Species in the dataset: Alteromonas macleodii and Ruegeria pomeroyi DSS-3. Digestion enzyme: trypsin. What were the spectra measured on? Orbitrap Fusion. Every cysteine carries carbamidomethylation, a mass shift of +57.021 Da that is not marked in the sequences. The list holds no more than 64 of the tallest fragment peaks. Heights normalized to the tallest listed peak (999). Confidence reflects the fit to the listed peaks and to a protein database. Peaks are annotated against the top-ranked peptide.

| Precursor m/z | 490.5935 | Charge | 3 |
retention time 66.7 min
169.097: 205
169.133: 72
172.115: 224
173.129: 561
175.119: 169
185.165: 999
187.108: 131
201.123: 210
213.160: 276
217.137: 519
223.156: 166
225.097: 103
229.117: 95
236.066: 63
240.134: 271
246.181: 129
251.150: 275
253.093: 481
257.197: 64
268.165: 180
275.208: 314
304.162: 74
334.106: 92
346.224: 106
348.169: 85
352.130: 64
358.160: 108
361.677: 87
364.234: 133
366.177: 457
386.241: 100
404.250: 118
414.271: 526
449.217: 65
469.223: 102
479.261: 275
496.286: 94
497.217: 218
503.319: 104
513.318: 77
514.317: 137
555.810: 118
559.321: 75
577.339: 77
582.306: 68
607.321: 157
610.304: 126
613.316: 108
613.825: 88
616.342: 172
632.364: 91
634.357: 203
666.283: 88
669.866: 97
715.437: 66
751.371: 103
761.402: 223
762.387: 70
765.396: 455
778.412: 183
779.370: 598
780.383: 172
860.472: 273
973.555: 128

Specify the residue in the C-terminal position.
Lysine [K].

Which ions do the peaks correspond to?
217.137 is a2 | 257.197 is y2-18 | 275.208 is y2 | 358.160 is int(VEE) | 366.177 is int(IDH) | 386.241 is y3-18 | 404.250 is y3 | 469.223 is a4 | 479.261 is int(IDHI) | 497.217 is b4 | 503.319 is y4 | 555.810 is y9^2+ | 582.306 is a5 | 610.304 is b5 | 632.364 is y5 | 669.866 is y11^2+ | 761.402 is y6 | 860.472 is y7 | 973.555 is y8

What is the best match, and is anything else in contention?
MIDHIVEEVEKK
Match probability: 99%
Could also be: -

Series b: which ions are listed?
b4 and b5.